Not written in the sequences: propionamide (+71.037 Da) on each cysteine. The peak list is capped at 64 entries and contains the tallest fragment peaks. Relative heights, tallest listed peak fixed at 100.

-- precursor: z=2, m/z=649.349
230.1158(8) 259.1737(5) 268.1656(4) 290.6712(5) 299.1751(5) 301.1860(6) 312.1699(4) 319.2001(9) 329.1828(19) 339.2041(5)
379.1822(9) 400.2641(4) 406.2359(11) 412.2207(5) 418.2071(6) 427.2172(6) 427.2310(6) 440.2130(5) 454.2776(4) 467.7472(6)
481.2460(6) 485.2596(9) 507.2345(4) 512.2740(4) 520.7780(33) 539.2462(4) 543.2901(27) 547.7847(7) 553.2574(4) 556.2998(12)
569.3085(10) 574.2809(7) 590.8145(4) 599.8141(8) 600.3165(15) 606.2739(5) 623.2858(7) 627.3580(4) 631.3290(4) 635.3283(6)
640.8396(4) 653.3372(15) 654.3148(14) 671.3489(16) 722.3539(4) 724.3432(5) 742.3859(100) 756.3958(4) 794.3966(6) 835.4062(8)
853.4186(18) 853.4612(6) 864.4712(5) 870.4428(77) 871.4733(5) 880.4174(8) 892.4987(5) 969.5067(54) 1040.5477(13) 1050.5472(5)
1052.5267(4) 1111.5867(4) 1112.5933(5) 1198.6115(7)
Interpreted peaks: 319.2001: y3, 406.2359: y4, 543.2901: y5, 671.3489: y6, 742.3859: y7, 870.4428: y8, 969.5067: y9, 485.2596: y9^2, 1040.5477: y10, 520.7780: y10^2, 1111.5867: y11, 1198.6115: y12, 599.8141: y12^2, 329.1828: b4, 1050.5472: b11, 301.1860: y3-18, 653.3372: y6-18, 654.3148: y6-17, 853.4186: y8-17, 427.2172: y8-17^2, 547.7847: y11-17^2, 590.8145: y12-18^2, 481.2460: b10-18^2, 640.8396: parent-17^2, 230.1158: internal SAA, 427.2310: internal VQAQ, 1112.5933: y11+i
Rank 1: VSAAVQAQHSATK (secure, 99%)
Modified residues: none; Molecular formula: C54H92N18O19; Calculated mass: 1296.6786 Da; Matched intensity: 70%; Backbone bonds with an ion: 11 of 12; Protein's organism: Homo sapiens; Precursor neutral mass: 1296.683 Da

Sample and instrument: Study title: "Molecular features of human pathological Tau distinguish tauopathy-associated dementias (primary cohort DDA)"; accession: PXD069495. The sample comes from Homo sapiens. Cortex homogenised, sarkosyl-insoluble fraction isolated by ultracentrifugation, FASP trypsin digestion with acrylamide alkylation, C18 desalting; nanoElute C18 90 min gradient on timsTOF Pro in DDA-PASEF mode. The sample: material: cerebral cortex; clinical group: chronic traumatic encephalopathy; extract: sarkosyl-insoluble fraction. For digestion, trypsin was used. The mass spectrometer used for acquisition was timsTOF Pro.